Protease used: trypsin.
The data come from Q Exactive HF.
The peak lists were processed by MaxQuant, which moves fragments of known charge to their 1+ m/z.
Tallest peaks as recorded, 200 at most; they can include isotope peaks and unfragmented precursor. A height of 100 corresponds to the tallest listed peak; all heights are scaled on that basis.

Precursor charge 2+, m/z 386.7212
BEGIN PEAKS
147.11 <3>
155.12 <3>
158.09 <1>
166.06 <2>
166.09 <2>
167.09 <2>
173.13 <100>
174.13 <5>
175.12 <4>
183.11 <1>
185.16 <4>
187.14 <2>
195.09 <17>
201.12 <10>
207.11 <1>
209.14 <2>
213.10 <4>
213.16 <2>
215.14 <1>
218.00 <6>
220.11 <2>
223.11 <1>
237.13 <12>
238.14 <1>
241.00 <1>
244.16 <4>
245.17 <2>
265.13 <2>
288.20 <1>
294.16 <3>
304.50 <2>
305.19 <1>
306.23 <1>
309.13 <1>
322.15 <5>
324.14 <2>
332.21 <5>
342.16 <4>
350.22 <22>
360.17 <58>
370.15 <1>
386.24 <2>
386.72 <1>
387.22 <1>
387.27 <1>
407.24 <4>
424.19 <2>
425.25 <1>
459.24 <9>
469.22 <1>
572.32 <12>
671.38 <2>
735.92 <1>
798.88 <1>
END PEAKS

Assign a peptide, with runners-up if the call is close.
TVIVHGF (99%)

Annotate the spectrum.
y1 166.09, y2 223.11, y3 360.17, y4 459.24, y5 572.32, y6 671.38, b2 201.12, y3-18 342.16, b2-18 183.11, a2 173.13, precursor^2+ 386.72, HG-28 internal 167.09, VI-28 internal 185.16, HG internal 195.09, VH-28 internal 209.14, VI internal 213.16, VH internal 237.13, VHG internal 294.16, IVH internal 350.22, IVHG internal 407.24, a2 isotope 174.13, VH internal isotope 238.14